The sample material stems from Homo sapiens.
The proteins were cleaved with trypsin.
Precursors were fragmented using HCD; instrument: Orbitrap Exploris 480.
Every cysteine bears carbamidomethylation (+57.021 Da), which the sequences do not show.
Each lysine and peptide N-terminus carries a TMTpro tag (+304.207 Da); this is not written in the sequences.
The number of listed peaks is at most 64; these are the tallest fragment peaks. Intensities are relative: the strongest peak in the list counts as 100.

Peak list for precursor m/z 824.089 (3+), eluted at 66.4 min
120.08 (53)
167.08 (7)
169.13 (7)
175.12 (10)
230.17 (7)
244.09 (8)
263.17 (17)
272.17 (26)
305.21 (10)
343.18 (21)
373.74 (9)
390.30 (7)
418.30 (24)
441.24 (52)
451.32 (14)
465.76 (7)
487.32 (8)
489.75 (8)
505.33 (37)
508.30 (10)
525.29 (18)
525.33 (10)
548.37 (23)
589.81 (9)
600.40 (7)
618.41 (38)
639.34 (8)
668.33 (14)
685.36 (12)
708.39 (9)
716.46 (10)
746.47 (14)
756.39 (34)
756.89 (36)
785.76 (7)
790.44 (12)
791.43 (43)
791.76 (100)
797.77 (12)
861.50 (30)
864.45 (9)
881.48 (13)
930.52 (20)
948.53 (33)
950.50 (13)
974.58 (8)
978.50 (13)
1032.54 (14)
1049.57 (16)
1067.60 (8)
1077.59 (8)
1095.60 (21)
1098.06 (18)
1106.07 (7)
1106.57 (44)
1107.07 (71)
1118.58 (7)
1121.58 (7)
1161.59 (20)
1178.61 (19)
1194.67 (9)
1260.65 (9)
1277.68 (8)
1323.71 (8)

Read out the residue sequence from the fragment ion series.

For precursor m/z 824.089 and charge 3+: neutral mass 2469.245 Da.

y series read C-terminus first; origin at water plus a proton (19.018):
y1 175.12: +156.10 = R
y2 272.17: +97.05 = P
y4 525.33: +253.16 = perhaps P + R (order unknown)
y5 685.36: +160.03 = C(+57.02)
y7 881.48: +196.12 = perhaps P + V (order unknown)
Between the last y ion and the whole peptide (MH+): 1588.77 = a stretch that the mass alone does not identify

Reading from the N-terminal end, the b series starts at a proton (1.007):
b1 418.30: +417.29 = L/I with the terminal +304.21
b2 505.33: +87.03 = S
b3 618.41: +113.08 = L/I
b4 746.47: +128.06 = Q
b5 861.50: +115.03 = D
b6 948.53: +87.03 = S
b7 1095.60: +147.07 = F
b8 1194.67: +99.07 = V
b9 1323.71: +129.04 = E

Joining the ladders at b 1323.71 and y 881.48: 266.07 = a stretch that the mass alone does not identify

These steps get as far as LSLQDSFVE[266.07][196.12]C[253.16]PR, leaving the gaps open. I and L are not distinguished.

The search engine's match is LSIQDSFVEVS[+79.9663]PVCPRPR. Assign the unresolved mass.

Gap 266.07 -> VS[+79.9663] (266.067)
Gap 196.12 -> PV (196.121)
Gap 253.16 -> PR (253.154)
The whole peptide comes to 2469.241 Da, against 2469.245 measured.

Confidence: 99%
Interpreted peaks: 791.76 = prec-98(3+) 13C; 120.08 = immonium F; 441.24 = y7(2+); 791.43 = prec-98(3+); 618.41 = b3; 505.33 = b2; 756.89 = y13-98(2+) 13C; 756.39 = y13-98(2+); 948.53 = b6; 861.50 = b5; 272.17 = y2; 418.30 = b1; 1095.60 = b7; 343.18 = y5(2+); 930.52 = b6-18; 1178.61 = y10-98; 525.29 = y9-98(2+); 263.17 = y4(2+); 1049.57 = y9-98; 668.33 = y5-17; 746.47 = b4; 950.50 = y8-98; 881.48 = y7; 685.36 = y5; 175.12 = y1; 305.21 = intact tag; 525.33 = y4; 508.30 = y4-17; 589.81 = y10-98(2+); 864.45 = y7-17; 1194.67 = b8; 244.09 = QD internal; 1277.68 = y11-98; 639.34 = y11-98(2+); 1067.60 = a7; 1077.59 = b7-18; 487.32 = b2-18; 1323.71 = b9; 600.40 = b3-18; 390.30 = a1